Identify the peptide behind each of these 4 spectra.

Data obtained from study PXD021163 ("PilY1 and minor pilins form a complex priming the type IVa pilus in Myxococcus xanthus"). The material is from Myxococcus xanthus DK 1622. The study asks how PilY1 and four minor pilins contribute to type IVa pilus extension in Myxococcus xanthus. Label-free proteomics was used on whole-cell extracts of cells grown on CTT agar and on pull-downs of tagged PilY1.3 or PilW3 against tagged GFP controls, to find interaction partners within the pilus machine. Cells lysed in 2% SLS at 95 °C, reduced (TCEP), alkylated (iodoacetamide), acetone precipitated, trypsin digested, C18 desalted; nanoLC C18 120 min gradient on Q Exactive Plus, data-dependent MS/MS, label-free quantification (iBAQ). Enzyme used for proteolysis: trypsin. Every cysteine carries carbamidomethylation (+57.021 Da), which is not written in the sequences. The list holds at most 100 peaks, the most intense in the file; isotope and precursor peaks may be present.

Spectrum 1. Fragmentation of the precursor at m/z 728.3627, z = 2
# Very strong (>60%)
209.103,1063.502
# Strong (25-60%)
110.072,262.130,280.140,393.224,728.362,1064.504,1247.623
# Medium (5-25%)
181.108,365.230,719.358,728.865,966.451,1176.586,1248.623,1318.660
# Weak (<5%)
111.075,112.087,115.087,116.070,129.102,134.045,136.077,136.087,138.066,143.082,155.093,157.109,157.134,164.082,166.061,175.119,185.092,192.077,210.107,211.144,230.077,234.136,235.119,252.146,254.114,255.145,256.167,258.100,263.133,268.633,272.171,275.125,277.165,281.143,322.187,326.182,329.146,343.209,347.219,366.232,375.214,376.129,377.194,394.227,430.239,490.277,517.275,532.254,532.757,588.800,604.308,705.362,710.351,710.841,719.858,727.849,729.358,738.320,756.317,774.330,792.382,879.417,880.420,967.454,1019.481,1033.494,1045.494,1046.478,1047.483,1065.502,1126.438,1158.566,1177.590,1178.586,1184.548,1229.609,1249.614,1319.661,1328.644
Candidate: HAALPSSSTSSSAPR, probability 99%
Molecular formula: C59H98N20O23 | Backbone bonds with an ion: 13 of 14
Peak annotations: 110.072 imm(H), 111.075 imm(H) M+1, 112.087 imm(R-NH3), 115.087 int. AA-CO, 143.082 int. AA, 157.109 y1-H2O, 175.119 y1, 181.108 a2, 185.092 int. PS, 209.103 b2, 210.107 b2 M+1, 211.144 int. LP, 252.146 a3, 255.145 y2-NH3, 256.167 int. AAL, 262.130 b3-H2O, 263.133 b3-H2O M+1, 272.171 y2, 280.140 b3, 281.143 b3 M+1, 326.182 y3-NH3, 343.209 y3, 365.230 a4, 366.232 a4 M+1, 375.214 b4-H2O, 393.224 b4, 394.227 b4 M+1, 430.239 y4, 490.277 b5, 517.275 y5, 532.254 y11^2, 532.757 y11^2 M+1, 588.800 y12^2, 604.308 y6, 719.358 precursor-H2O^2, 719.858 precursor-H2O^2 M+1, 728.362 precursor^2, 728.865 precursor^2 M+1, 792.382 y8, 879.417 y9, 880.420 y9 M+1, 966.451 y10, 967.454 y10 M+1, 1045.494 y11-H2O, 1046.478 y11-NH3, 1047.483 y11-NH3 M+1, 1063.502 y11, 1064.504 y11 M+1, 1065.502 y11 M+2, 1158.566 y12-H2O, 1176.586 y12, 1177.590 y12 M+1, 1178.586 y12 M+2, 1184.548 b13, 1229.609 y13-H2O, 1247.623 y13, 1248.623 y13 M+1, 1318.660 y14, 1319.661 y14 M+1

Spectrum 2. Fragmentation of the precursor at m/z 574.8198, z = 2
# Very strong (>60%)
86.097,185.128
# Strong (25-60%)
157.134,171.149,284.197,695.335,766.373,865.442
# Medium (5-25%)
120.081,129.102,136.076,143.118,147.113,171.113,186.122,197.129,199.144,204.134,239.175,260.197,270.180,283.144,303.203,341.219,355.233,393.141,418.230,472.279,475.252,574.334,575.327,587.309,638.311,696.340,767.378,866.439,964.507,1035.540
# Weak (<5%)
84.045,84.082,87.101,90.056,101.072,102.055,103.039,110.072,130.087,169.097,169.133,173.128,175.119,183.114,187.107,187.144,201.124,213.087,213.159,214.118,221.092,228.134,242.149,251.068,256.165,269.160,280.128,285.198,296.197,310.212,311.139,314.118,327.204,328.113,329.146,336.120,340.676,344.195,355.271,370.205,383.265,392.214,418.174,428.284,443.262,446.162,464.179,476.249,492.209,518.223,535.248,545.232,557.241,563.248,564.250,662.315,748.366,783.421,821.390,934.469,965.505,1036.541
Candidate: IAVVAGYGDVGK, probability 99%
Molecular formula: C52H85N13O16 | Backbone bonds with an ion: 11 of 11
Peak annotations: 84.082 imm(K-NH3), 86.097 imm(L/I), 87.101 imm(L/I) M+1, 129.102 y1-H2O, 130.087 y1-NH3, 136.076 imm(Y), 143.118 int. AV-CO, 147.113 y1, 157.134 a2, 171.113 int. AV, 171.149 int. VV-CO, 185.128 b2, 186.122 y2-H2O, 187.107 y2-NH3, 199.144 int. VV, 204.134 y2, 221.092 int. GY, 228.134 int. VAG, 270.180 int. AVV, 284.197 b3, 285.198 b3 M+1, 303.203 y3, 327.204 int. VVAG, 329.146 int. GDVG, 336.120 int. YGD, 341.219 int. AVVA, 355.271 a4, 383.265 b4, 393.141 int. GYGD, 418.230 y4, 475.252 y5, 638.311 y6, 695.335 y7, 696.340 y7 M+1, 748.366 y8-H2O, 766.373 y8, 767.378 y8 M+1, 865.442 y9, 866.439 y9 M+1, 964.507 y10, 965.505 y10 M+1, 1035.540 y11, 1036.541 y11 M+1

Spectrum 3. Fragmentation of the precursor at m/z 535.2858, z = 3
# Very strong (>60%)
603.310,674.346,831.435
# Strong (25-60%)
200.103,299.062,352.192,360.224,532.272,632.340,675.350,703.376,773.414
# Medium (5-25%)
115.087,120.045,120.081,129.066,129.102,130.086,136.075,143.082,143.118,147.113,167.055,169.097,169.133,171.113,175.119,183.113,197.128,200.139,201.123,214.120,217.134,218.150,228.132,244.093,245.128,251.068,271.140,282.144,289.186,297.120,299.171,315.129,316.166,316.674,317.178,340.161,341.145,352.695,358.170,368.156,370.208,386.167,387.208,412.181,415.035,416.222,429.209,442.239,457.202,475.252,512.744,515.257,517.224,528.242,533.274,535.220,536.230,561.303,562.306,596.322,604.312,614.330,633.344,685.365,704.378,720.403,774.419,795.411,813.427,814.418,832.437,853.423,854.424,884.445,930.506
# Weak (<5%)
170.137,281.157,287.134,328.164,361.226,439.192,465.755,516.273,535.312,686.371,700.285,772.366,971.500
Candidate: KSTPFAAQVAAGDAAAK, probability 99%
Molecular formula: C70H114N20O23 | Backbone bonds with an ion: 12 of 16
Peak annotations: 115.087 int. AA-CO, 120.081 imm(F), 129.066 int. AG, 129.102 y1-H2O, 130.086 y1-NH3, 143.082 int. AA, 143.118 int. VA-CO, 147.113 y1, 171.113 int. VA, 200.103 int. AQ, 200.139 y2-H2O, 201.123 y2-NH3, 214.120 int. AAA, 217.134 int. PF-CO, 218.150 y2, 228.132 int. QV, 244.093 int. AGD, 245.128 int. PF, 271.140 int. AAQ, 281.157 b5^2, 289.186 y3, 299.171 b3-H2O, 315.129 int. AAGD, 316.166 int. PFA, 316.674 b6^2, 352.192 b7^2, 352.695 b7^2 M+1, 360.224 y4, 361.226 y4 M+1, 370.208 int. AAQV, 387.208 y9^2, 416.222 b8^2, 442.239 y10-H2O^2, 465.755 b9^2, 475.252 y5, 532.272 y6, 533.274 y6 M+1, 561.303 b5, 562.306 b5 M+1, 603.310 y7, 604.312 y7 M+1, 614.330 b6-H2O, 632.340 b6, 633.344 b6 M+1, 674.346 y8, 675.350 y8 M+1, 685.365 b7-H2O, 686.371 b7-H2O M+1, 703.376 b7, 704.378 b7 M+1, 773.414 y9, 774.419 y9 M+1, 813.427 b8-H2O, 831.435 b8, 832.437 b8 M+1, 884.445 y10-NH3, 930.506 b9

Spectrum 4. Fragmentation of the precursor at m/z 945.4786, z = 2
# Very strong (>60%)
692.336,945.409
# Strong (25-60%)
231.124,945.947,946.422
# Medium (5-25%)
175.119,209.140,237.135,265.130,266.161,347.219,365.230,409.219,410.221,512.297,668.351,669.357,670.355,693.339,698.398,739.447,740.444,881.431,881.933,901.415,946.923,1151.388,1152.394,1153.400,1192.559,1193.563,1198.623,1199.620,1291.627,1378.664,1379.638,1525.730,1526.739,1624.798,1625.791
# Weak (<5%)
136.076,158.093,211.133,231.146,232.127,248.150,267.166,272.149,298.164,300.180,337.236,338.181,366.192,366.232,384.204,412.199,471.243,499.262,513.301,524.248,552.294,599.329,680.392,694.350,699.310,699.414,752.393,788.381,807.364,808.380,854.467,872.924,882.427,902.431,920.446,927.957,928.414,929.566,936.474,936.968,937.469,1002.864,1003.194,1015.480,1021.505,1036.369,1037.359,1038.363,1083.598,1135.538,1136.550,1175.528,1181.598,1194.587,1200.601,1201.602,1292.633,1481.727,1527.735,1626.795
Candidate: KHVFSVGNTLDPADAYR, probability 99%
Molecular formula: C84H128N24O26 | Backbone bonds with an ion: 14 of 16
Peak annotations: 136.076 imm(Y), 158.093 y1-NH3, 175.119 y1, 209.140 int. HV-CO, 237.135 int. HV, 248.150 b2-H2O, 266.161 b2, 267.166 b2 M+1, 337.236 a3, 338.181 y2, 347.219 b3-H2O, 365.230 b3, 366.232 b3 M+1, 384.204 int. HVF, 409.219 y3, 410.221 y3 M+1, 512.297 b4, 513.301 b4 M+1, 524.248 y4, 599.329 b5, 680.392 b6-H2O, 692.336 y6, 693.339 y6 M+1, 698.398 b6, 807.364 y7, 872.924 y16-NH3^2, 881.431 y16^2, 881.933 y16^2 M+1, 902.431 y8-H2O, 920.446 y8, 936.474 precursor-H2O^2, 936.968 precursor-NH3^2, 937.469 precursor-NH3^2 M+1, 1083.598 b10, 1135.538 y10, 1136.550 y10 M+1, 1175.528 y11-NH3, 1181.598 b11-NH3, 1192.559 y11, 1193.563 y11 M+1, 1198.623 b11, 1199.620 b11 M+1, 1291.627 y12, 1292.633 y12 M+1, 1378.664 y13, 1481.727 b14, 1525.730 y14, 1526.739 y14 M+1, 1527.735 y14 M+2, 1624.798 y15, 1625.791 y15 M+1, 1626.795 y15 M+2